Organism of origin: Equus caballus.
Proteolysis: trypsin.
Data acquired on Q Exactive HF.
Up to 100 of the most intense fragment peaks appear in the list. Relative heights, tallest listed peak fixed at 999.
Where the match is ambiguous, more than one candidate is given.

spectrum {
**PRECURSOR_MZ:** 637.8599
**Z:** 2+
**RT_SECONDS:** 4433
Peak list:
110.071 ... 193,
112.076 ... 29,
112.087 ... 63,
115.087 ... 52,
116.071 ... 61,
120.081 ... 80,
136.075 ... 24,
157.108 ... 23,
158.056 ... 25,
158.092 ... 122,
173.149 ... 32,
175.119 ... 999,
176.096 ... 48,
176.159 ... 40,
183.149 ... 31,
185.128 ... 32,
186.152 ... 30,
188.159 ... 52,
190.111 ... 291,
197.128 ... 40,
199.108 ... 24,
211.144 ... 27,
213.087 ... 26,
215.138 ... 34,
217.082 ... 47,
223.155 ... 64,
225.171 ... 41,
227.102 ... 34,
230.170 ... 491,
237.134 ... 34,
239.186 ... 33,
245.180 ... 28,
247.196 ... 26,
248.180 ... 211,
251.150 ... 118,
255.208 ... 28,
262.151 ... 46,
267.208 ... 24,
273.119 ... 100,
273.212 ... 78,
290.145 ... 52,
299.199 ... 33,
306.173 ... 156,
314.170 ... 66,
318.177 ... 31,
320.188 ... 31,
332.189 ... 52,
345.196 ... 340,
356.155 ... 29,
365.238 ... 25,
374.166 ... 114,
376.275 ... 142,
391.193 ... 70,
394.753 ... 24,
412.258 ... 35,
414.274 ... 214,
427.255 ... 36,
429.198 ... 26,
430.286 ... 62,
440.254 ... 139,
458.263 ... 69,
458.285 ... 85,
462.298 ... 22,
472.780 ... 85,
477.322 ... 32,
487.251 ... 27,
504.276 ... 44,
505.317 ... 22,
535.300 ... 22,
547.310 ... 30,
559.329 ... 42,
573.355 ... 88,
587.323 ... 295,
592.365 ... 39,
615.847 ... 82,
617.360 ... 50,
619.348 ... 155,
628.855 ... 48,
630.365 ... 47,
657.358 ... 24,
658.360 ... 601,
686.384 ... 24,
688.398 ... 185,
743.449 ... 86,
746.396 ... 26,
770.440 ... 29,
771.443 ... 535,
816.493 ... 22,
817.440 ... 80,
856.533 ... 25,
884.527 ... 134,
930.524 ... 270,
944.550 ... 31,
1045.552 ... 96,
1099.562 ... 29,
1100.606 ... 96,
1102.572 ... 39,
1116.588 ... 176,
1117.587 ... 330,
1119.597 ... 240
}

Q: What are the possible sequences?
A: [+229.1629]-DLEALITDR (confident)

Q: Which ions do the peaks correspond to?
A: 175.119 = y1+, 290.145 = y2+, 391.193 = y3+, 504.276 = y4+, 617.360 = y5+, 688.398 = y6+, 817.440 = y7+, 930.524 = y8+, 345.196 = b1+, 458.285 = b2+, 587.323 = b3+, 658.360 = b4+, 771.443 = b5+, 884.527 = b6+, 1100.606 = b8+, 157.108 = y1-H2O+, 158.092 = y1-NH3+, 273.119 = y2-NH3+, 374.166 = y3-NH3+, 487.251 = y4-NH3+, 430.286 = a2+, 559.329 = a3+, 630.365 = a4+, 743.449 = a5+, 856.533 = a6+, 628.855 = prec-H2O++, 185.128 = int. AL, 197.128 = int. IT-H2O, 215.138 = int. IT, 217.082 = int. TD, 314.170 = int. LEA, 427.255 = int. LEAL, 112.087 = immonium R-NH3, 230.170 = tag ion